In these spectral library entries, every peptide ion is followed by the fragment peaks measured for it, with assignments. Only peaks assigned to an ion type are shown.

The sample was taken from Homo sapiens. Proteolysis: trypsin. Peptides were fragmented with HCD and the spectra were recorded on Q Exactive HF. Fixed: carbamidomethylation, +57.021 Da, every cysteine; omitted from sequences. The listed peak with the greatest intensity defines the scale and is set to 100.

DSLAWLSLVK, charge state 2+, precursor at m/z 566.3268
816.495; 48 y7 / 745.461; 60 y6 / 559.380; 19 y5 / 446.296; 32 y4 / 359.266; 15 y3 / 316.151; 25 b3 /
298.140; 52 b3-H2O / 246.182; 15 y2 / 203.066; 22 b2 / 175.071; 20 a2 / 159.092; 28 immonium W / 147.113; 100 y1 /
130.086; 67 y1-NH3 / 129.102; 79 y1-H2O
Reliability: 0.99